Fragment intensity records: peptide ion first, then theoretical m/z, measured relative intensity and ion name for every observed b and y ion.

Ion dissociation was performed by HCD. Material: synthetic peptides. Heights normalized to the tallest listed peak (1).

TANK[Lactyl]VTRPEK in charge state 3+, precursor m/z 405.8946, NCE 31
147.113: 1.00 y1
173.092: 0.68 b2
187.108: 0.07 y3++
244.129: 0.02 b4++
265.158: 0.05 y4++
287.135: 0.03 b3
315.682: 0.07 y5++
373.208: 0.32 y3
465.274: 0.31 y7++
470.764: 0.09 b8++
522.296: 0.70 y8++
529.309: 0.17 y4
557.814: 0.71 y9++
586.320: 0.03 b5
630.357: 0.52 y5
687.367: 0.05 b6
729.425: 0.43 y6
929.541: 0.09 y7
940.521: 0.02 b8

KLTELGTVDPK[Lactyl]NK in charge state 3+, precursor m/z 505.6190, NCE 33
131.081: 0.02 y2++
147.113: 0.16 y1
242.186: 0.03 b2
261.156: 0.13 y2
279.666: 0.23 y4++
321.695: 0.01 b6++
337.179: 0.03 y5++
343.234: 0.03 b3
372.219: 0.02 b7++
461.272: 0.14 y3
472.277: 0.22 b4
558.325: 1.00 y4
585.361: 0.06 b5
642.382: 0.12 b6
673.352: 0.27 y5
743.430: 0.17 b7
772.420: 0.08 y6
842.498: 0.02 b8
873.468: 0.02 y7
930.489: 0.03 y8
957.525: 0.02 b9

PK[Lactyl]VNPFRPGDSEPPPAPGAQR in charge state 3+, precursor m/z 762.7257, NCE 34
175.119: 0.18 y1
264.648: 0.06 y5++
298.176: 0.89 b2
303.178: 0.03 y2
348.693: 0.11 y7++
397.219: 0.58 y8++
397.245: 0.25 b3
431.236: 0.02 y4
445.746: 0.49 y9++
456.259: 0.07 b7++
510.267: 0.05 y10++
511.287: 0.13 b4
528.289: 0.27 y5
590.809: 0.10 b10++
599.326: 0.09 y6
608.340: 0.04 b5
634.325: 0.01 b11++
688.334: 0.01 y14++
696.379: 0.69 y7
698.846: 0.22 b12++
747.373: 0.14 b13++
766.384: 0.05 y15++
793.432: 0.68 y8
795.899: 0.02 b14++
839.918: 0.02 y16++
879.944: 0.06 b16++
888.445: 0.56 y17++
890.484: 0.82 y9
911.510: 0.07 b7
945.466: 0.61 y18++
995.000: 1.00 y19++
1095.059: 0.27 y20++
1106.559: 0.38 y11
1180.611: 0.06 b10
1221.586: 0.01 y12
1267.643: 0.03 b11
1375.660: 0.17 y14
1396.686: 0.49 b12
1493.738: 0.03 b13

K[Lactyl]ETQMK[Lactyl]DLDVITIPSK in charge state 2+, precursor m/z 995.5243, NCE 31
147.113: 0.15 y1
234.145: 0.18 y2
330.166: 0.20 b2
331.198: 1.00 y3
431.214: 0.14 b3
444.282: 0.11 y4
545.329: 0.12 y5
559.272: 0.06 b4
617.287: 0.01 b9++
658.413: 0.07 y6
716.392: 0.04 y12++
757.482: 0.01 y7
830.429: 0.01 b13++
872.509: 0.04 y8
890.429: 0.01 b6
985.593: 0.05 y9
1005.456: 0.05 b7
1100.620: 0.08 y10
1233.567: 0.03 b9
1300.736: 0.05 y11
1332.635: 0.02 b10
1431.776: 0.03 y12
1559.835: 0.01 y13
1660.883: 0.02 y14

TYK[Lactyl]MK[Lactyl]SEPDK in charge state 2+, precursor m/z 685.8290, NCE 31
147.113: 0.19 y1
262.140: 0.16 y2
265.118: 0.22 b2
359.193: 0.96 y3
398.699: 0.01 b5++
453.715: 0.02 y7++
465.234: 0.42 b3
488.235: 0.09 y4
553.774: 0.46 y8++
575.267: 0.48 y5
596.275: 0.05 b4
635.305: 0.12 y9++
775.383: 0.64 y6
796.391: 0.04 b5
883.423: 0.01 b6
906.424: 0.97 y7
1012.466: 0.01 b7
1106.540: 1.00 y8
1269.603: 0.05 y9

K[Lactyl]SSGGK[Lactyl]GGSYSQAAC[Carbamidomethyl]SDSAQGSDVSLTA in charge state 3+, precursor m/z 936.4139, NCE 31
191.103: 1.00 y2
288.155: 0.16 b2
304.187: 0.02 y3
375.187: 0.06 b3
391.219: 0.04 y4
402.198: 0.07 b8++
432.209: 0.11 b4
445.714: 0.02 b9++
489.230: 0.01 b5
527.246: 0.11 b10++
570.762: 0.17 b11++
634.791: 0.05 b12++
670.310: 0.50 b13++
689.346: 0.22 b6
705.828: 0.02 b14++
746.368: 0.04 b7
749.368: 0.07 y8
803.389: 0.11 b8
877.426: 0.02 y9
886.873: 0.02 b17++
890.421: 0.09 b9
948.463: 0.01 y10
1053.485: 0.14 b10
1101.964: 0.01 b22++
1140.517: 0.09 b11
1150.522: 0.02 y12
1268.575: 0.04 b12
1339.612: 0.09 b13
1397.585: 0.08 y14
1410.650: 0.08 b14

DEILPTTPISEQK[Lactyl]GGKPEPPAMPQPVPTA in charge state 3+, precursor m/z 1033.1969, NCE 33
191.103: 0.11 y2
245.077: 0.45 b2
288.155: 1.00 y3
358.161: 0.46 b3
471.245: 0.09 b4
484.277: 0.08 y5
709.388: 0.07 y7
1129.581: 0.04 b21++

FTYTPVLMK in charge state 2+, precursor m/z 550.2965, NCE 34
147.113: 0.47 y1
249.123: 0.23 b2
278.153: 0.15 y2
391.237: 0.44 y3
490.306: 0.05 y4
587.359: 1.00 y5
688.406: 0.34 y6
851.470: 0.64 y7
952.517: 0.20 y8

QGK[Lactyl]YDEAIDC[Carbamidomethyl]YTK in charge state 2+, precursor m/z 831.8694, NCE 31
147.113: 1.00 y1
186.087: 0.43 b2
248.160: 0.75 y2
386.203: 0.83 b3
411.224: 0.37 y3
435.705: 0.03 y7++
489.232: 0.15 b8++
549.267: 0.17 b4
571.254: 0.13 y4
664.294: 0.03 b5
758.817: 0.02 b12++
767.840: 0.11 y12++
799.365: 0.11 y6
864.373: 0.12 b7
977.457: 0.04 b8
999.445: 0.05 y8
1114.472: 0.02 y9
1516.626: 0.03 b12